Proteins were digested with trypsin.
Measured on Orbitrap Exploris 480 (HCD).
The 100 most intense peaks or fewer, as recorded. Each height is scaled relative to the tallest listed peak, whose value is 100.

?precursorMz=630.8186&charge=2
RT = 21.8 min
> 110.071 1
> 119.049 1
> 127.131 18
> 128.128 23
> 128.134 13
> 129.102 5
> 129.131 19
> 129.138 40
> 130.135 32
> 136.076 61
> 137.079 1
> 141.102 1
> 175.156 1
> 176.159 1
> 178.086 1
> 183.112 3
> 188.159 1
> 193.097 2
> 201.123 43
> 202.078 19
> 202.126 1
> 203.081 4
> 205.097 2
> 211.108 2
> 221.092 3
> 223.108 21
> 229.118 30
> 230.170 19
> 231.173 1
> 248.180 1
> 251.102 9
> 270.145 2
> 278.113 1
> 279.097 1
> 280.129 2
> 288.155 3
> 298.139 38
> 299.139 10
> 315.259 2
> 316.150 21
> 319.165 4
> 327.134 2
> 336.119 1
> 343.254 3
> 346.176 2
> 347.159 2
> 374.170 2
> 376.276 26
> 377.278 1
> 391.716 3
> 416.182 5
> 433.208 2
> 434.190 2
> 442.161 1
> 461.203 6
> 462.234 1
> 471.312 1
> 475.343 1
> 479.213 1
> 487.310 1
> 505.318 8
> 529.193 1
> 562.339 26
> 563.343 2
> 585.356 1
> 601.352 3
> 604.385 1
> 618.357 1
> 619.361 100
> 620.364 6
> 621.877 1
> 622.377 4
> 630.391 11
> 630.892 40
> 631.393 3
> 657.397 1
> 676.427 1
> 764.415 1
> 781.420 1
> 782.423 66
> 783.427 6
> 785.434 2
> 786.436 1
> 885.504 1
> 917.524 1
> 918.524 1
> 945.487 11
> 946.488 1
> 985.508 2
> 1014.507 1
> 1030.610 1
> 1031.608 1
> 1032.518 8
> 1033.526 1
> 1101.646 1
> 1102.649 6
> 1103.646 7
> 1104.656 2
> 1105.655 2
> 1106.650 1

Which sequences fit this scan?
1. DLSYYGGEK[TMT6plex] (0.99)

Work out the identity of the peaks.
376.276: y1 | 505.318: y2 | 562.339: y3 | 619.361: y4 | 782.423: y5 | 391.716: y5++ | 945.487: y6 | 1032.518: y7 | 229.118: b2 | 316.150: b3 | 479.213: b4 | 487.310: y2-H2O | 601.352: y4-H2O | 764.415: y5-H2O | 1014.507: y7-H2O | 211.108: b2-H2O | 298.139: b3-H2O | 461.203: b4-H2O | 201.123: a2 | 288.155: a3 | 193.097: int(YG-CO) | 221.092: int(YG) | 223.108: int(SY-CO) | 251.102: int(SY) | 278.113: int(YGG) | 299.139: int(YY-CO) | 327.134: int(YY) | 136.076: immonium Y | 230.170: whole tag | 127.131: tag reporter | 128.128: tag reporter | 128.134: tag reporter | 129.131: tag reporter | 129.138: tag reporter | 130.135: tag reporter | 137.079: immonium Y isotope | 202.126: a2 isotope | 231.173: whole tag isotope | 377.278: y1 isotope | 563.343: y3 isotope | 620.364: y4 isotope | 783.427: y5 isotope | 946.488: y6 isotope | 1033.526: y7 isotope

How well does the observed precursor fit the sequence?
The error is -0.8 ppm relative to the theoretical m/z of 630.8191.

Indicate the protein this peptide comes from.
Aconitate hydratase (AOB46_09480, A0A0N1KS13, Chryseobacterium indologenes), residues 738 to 746; it is shared, with other genes numbering 2.

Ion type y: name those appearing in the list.
y1, y2, y3, y4, y5, y6 and y7.